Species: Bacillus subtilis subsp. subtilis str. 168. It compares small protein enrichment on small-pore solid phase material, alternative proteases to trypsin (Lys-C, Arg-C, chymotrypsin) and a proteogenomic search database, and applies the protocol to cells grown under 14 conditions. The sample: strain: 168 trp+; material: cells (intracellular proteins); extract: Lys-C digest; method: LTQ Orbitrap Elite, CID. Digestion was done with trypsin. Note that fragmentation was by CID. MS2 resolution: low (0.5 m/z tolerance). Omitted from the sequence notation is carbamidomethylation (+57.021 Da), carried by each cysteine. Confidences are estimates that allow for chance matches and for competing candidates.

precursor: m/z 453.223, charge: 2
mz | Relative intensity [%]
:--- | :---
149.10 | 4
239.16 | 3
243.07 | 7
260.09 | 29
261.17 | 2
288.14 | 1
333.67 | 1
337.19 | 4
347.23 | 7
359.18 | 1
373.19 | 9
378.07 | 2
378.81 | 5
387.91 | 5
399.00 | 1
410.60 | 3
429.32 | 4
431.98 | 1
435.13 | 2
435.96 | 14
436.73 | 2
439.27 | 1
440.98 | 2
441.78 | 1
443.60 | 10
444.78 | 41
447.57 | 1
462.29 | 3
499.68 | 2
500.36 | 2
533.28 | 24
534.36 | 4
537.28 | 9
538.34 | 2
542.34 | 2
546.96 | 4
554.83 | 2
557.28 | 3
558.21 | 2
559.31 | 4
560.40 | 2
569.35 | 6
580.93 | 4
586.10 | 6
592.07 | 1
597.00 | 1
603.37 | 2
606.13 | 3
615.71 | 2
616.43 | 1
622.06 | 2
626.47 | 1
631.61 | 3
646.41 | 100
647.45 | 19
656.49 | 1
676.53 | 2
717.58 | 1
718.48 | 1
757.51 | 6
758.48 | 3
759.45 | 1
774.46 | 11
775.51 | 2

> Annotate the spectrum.
243.07	b(2)-NH3
260.09	b(2)
347.23	y(3)
373.19	b(3)
387.91	y(7)++
462.29	y(4)
533.28	y(5)
534.36	y(5) 13C
559.31	b(5)
560.40	b(5) 13C
646.41	y(6)
647.45	y(6) 13C
774.46	y(7)
775.51	y(7) 13C

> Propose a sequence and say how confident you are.
MQLADAEK
Probability correct: 0.99